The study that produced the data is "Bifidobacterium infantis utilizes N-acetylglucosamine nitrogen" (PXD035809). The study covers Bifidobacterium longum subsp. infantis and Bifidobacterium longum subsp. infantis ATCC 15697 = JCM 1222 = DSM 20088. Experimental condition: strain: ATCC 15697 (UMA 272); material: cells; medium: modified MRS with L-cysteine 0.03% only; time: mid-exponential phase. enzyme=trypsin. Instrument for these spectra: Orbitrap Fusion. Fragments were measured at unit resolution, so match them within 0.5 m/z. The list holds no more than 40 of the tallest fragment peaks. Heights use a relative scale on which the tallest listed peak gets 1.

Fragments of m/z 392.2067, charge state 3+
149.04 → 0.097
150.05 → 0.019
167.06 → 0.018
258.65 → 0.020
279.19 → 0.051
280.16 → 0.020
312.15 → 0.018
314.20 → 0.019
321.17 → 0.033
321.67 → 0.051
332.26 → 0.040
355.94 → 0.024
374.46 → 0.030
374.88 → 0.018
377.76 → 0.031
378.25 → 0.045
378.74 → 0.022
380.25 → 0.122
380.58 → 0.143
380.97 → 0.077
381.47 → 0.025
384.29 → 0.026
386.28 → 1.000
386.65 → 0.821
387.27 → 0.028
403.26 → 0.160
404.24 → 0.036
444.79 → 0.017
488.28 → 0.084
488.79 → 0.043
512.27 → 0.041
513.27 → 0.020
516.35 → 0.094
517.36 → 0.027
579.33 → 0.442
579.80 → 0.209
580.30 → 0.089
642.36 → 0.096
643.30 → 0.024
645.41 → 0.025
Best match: QASDKELANAK - 0.99
PTMs: none; Theoretical neutral mass: 1173.5990 Da; Precursor error: -0.6 ppm; Cleavages seen: 5 of 10; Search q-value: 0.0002; Source protein: Allergen V5/Tpx-1 family protein (Blon_1259, B7GRB7); Protein's organism: Bifidobacterium longum; Precursor neutral mass: 1173.598 Da; Order not fixed by the main ion series: Q1-A2, S3-K5, N9-K11
Ion assignments: 332.26 = y3, 403.26 = y4, 404.24 = y4 isotope, 488.28 = y9++, 512.27 = b5-H2O, 516.35 = y5, 517.36 = y5 isotope, 642.36 = b6-NH3, 643.30 = b6-NH3 isotope, 645.41 = y6